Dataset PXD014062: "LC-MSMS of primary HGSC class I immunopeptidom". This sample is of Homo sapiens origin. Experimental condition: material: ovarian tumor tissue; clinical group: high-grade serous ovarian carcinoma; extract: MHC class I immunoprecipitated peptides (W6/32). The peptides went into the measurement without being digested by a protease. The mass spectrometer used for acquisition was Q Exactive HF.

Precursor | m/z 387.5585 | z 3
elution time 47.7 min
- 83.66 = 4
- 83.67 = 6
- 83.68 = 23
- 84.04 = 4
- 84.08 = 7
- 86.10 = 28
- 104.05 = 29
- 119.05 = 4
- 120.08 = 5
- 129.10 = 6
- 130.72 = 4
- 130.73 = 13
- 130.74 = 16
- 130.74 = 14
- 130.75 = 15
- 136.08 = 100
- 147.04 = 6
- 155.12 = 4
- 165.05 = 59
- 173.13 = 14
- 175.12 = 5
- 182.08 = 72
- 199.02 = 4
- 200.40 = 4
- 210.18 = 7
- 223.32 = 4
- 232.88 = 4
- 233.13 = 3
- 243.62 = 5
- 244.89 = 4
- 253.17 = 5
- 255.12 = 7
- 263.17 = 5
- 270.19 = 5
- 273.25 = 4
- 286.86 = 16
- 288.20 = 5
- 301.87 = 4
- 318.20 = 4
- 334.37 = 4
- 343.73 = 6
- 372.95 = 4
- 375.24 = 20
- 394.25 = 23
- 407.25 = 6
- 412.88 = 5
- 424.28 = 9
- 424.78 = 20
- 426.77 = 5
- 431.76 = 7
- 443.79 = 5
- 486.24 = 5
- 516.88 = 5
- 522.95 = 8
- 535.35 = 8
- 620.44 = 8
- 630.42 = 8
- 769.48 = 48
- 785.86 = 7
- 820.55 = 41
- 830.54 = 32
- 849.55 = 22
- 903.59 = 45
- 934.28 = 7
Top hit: LRHKLTVMY (0.99)
Mods: none | Calculated mass: 1159.6536 Da | Mass error: +0.1 ppm | Matched intensity: 39% | Protein: E3 ubiquitin/ISG15 ligase TRIM25 (TRIM25, Q14258) | Organism: Homo sapiens | Neutral mass: 1159.654 Da
Peak assignments:
- 83.66 = 4 <?>
- 83.67 = 6 <?>
- 83.68 = 23 <?>
- 84.04 = 4 <?>
- 84.08 = 7 <K-NH3 immonium>
- 86.10 = 28 <L/I immonium>
- 104.05 = 29 <M immonium>
- 119.05 = 4 <?>
- 120.08 = 5 <?>
- 129.10 = 6 <?>
- 130.72 = 4 <?>
- 130.73 = 13 <?>
- 130.74 = 16 <?>
- 130.74 = 14 <?>
- 130.75 = 15 <?>
- 136.08 = 100 <Y immonium>
- 147.04 = 6 <?>
- 155.12 = 4 <?>
- 165.05 = 59 <?>
- 173.13 = 14 <?>
- 175.12 = 5 <?>
- 182.08 = 72 <y1>
- 199.02 = 4 <?>
- 200.40 = 4 <?>
- 210.18 = 7 <?>
- 223.32 = 4 <?>
- 232.88 = 4 <?>
- 233.13 = 3 <?>
- 243.62 = 5 <?>
- 244.89 = 4 <?>
- 253.17 = 5 <b2-NH3>
- 255.12 = 7 <?>
- 263.17 = 5 <?>
- 270.19 = 5 <b2>
- 273.25 = 4 <?>
- 286.86 = 16 <?>
- 288.20 = 5 <?>
- 301.87 = 4 <?>
- 318.20 = 4 <?>
- 334.37 = 4 <?>
- 343.73 = 6 <?>
- 372.95 = 4 <?>
- 375.24 = 20 <b6++>
- 394.25 = 23 <?>
- 407.25 = 6 <b3>
- 412.88 = 5 <?>
- 424.28 = 9 <?>
- 424.78 = 20 <b7++>
- 426.77 = 5 <?>
- 431.76 = 7 <?>
- 443.79 = 5 <?>
- 486.24 = 5 <?>
- 516.88 = 5 <?>
- 522.95 = 8 <?>
- 535.35 = 8 <b4>
- 620.44 = 8 <?>
- 630.42 = 8 <b5-H2O>
- 769.48 = 48 <?>
- 785.86 = 7 <?>
- 820.55 = 41 <?>
- 830.54 = 32 <b7-H2O>
- 849.55 = 22 <?>
- 903.59 = 45 <?>
- 934.28 = 7 <?>